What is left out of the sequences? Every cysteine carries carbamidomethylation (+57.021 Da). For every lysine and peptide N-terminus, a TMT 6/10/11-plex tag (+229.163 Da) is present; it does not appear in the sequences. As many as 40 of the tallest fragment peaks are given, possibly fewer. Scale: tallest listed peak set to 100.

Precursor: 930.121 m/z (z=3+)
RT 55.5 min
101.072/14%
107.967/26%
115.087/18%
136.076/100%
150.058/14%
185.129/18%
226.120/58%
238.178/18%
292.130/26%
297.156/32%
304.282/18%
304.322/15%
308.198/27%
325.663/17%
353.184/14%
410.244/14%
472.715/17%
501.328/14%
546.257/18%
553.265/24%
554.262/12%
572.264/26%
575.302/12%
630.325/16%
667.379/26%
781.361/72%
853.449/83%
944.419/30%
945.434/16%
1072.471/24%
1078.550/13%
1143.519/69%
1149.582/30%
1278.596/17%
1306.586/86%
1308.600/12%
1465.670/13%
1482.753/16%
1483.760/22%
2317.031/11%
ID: YCPMYQAYPPLPYVGEPQALAM, 0.90
Modified residues: only the fixed ones
Explained intensity: 63%
Bonds covered: 8 of 21
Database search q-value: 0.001
Precursor neutral mass: 2787.341 Da
Peak assignments: 136.08: immonium Y | 1306.59: b8+ | 781.36: b4+ | 1143.52: b7+ | 226.12: int. PQ | 297.16: int. PQA | 944.42: b5+ | 308.20: int. PPL | 292.13: int. YQ | 667.38: int. PPLPYV | 1072.47: b6+ | 553.27: b2+ | 1483.76: y14+ iso1 | 185.13: int. AL | 546.26: int. PYVGE | 1482.75: y14+ | 630.33: y6+ | 150.06: y1+ | 101.07: immonium Q

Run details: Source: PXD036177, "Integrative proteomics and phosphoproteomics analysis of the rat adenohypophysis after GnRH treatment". Species sampled: Rattus norvegicus. Experimental condition: material: adenohypophysis; multiplexed conditions: negative control and GnRH (gonadorelin) treated. Protease used: trypsin. Peptides were fragmented with HCD and the spectra were recorded on Q Exactive HF.